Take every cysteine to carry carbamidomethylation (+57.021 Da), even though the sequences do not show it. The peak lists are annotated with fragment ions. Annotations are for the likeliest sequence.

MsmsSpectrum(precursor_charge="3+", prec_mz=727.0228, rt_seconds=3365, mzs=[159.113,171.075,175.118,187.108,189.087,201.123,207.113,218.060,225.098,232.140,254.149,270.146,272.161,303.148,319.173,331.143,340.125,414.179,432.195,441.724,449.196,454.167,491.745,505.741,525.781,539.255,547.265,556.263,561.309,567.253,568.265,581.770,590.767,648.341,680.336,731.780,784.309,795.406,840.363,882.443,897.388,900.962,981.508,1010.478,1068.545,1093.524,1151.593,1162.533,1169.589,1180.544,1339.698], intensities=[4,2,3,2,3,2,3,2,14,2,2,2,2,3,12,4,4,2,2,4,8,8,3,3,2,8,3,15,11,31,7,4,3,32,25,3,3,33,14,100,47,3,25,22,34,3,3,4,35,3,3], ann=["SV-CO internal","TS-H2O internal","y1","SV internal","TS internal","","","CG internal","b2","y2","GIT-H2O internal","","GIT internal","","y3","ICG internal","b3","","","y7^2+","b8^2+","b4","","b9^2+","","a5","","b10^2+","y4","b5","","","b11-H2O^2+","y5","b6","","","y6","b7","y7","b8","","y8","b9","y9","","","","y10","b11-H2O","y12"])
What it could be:
* SHDNIICGITSVSFSK(gg)SGR, probability 99%
Modified residues: a diglycine remnant of ubiquitin on K16
Molecular formula: C90H147N29O32S
Mass error: -1.0 ppm
Backbone bonds with an ion: 17 of 18
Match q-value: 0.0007
Species: Mus musculus
Residues the ladder does not order: S1-H2

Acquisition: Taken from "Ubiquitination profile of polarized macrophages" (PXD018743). Sample origin: Mus musculus. Sample details: material: macrophages; treatment: lipopolysaccharide; extract: K-ε-GG ubiquitin remnant peptide enrichment. The protein sample was treated with trypsin for digestion. Precursors were fragmented using HCD; instrument: Q Exactive.